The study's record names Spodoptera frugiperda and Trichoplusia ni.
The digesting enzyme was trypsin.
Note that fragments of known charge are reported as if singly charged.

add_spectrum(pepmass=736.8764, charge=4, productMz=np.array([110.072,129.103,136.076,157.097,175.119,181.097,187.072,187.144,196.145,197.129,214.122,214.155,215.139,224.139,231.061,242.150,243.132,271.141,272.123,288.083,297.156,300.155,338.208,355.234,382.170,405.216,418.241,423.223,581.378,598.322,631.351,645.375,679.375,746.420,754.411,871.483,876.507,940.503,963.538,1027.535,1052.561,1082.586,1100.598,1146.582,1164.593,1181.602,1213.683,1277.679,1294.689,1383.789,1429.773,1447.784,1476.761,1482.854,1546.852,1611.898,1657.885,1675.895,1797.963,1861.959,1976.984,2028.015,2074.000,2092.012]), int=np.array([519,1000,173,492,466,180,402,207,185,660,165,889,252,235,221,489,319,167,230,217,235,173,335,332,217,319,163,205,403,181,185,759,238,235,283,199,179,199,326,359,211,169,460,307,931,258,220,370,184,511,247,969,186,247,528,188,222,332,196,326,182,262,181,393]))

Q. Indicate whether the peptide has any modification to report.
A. Yes. Modification entry: oxidation on M26.

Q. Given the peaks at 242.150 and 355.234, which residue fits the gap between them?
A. For a gap of 113.084, the match is leucine or isoleucine (L/I), with residue mass 113.084.

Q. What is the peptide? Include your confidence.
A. QLLEGGVGVDDGEEVGLLHSGHTPIM(+15.99)IR (secure, 99%)

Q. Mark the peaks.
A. 175.119 y1, 645.375 y5, 746.420 y6, 940.503 y8, 1027.535 y9, 1164.593 y10, 1277.679 y11, 1447.784 y13, 1546.852 y14, 1675.895 y15, 1861.959 y17, 1976.984 y18, 2092.012 y19, 242.150 b2, 355.234 b3, 598.322 b6, 754.411 b8, 581.378 y5-CH4SO, 876.507 y8-CH4SO, 963.538 y9-CH4SO, 1100.598 y10-CH4SO, 1146.582 y10-H2O, 1213.683 y11-CH4SO, 1383.789 y13-CH4SO, 1429.773 y13-H2O, 1482.854 y14-CH4SO, 1611.898 y15-CH4SO, 1657.885 y15-H2O, 1797.963 y17-CH4SO, 2028.015 y19-CH4SO, 2074.000 y19-H2O, 224.139 b2-H2O, 338.208 b3-NH3, 679.375 b7-H2O, 214.155 a2, 129.103 int(GV-CO), 157.097 int(GV), 187.072 int(EG), 215.139 int(LE-CO), 231.061 int(DD), 243.132 int(LE), 271.141 int(GGVG), 272.123 int(GVD), 288.083 int(DDG), 300.155 int(LEG), 110.072 imm. H

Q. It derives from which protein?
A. SFRICE_003559 (SFRICE_003559, A0A2H1VRT1, Spodoptera frugiperda), residues 742 to 769 (shared; other genes: 1).

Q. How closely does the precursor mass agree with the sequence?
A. The error is +0.2 ppm relative to the theoretical m/z of 736.8763.

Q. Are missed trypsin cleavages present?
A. Zero missed sites.

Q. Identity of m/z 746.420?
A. At m/z 746.420: y6, corresponding to the last 6 residues (TPIMIR), charge 1+.